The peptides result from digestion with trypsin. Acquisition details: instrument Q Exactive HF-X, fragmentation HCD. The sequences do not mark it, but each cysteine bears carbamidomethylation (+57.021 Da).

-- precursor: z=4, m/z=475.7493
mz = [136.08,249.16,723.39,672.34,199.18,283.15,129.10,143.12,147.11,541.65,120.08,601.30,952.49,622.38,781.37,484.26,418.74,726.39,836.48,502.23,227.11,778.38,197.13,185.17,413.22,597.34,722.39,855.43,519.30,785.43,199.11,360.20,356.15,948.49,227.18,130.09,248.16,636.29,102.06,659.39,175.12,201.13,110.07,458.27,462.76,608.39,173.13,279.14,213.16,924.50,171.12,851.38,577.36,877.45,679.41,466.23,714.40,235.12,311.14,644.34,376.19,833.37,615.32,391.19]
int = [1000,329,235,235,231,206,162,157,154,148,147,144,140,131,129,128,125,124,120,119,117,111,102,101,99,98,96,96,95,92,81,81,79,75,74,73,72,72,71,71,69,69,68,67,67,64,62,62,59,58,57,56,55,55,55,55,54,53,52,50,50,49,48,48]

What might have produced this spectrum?
YITRDEVAPEELAHEK
Confidence: 0.99

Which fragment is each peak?
136.08 imm. Y | 249.16 a2+ | 129.10 y1-H2O+ | 147.11 y1+ | 952.49 y8+ | 484.26 y4+ | 726.39 y6+ | 502.23 TRDE internal | 778.38 b6+ | 413.22 y3+ | 597.34 y5+ | 855.43 y7+ | 360.20 b3-H2O+ | 356.15 PEE internal | 948.49 b8+ | 130.09 y1-NH3+ | 102.06 imm. E | 110.07 imm. H | 877.45 b7+

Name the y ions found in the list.
y1, y3, y4, y5, y6, y7 and y8.

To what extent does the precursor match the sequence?
The calculated m/z equals 475.7416; accordingly, the error equals +16.1 ppm.

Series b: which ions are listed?
b6, b7 and b8.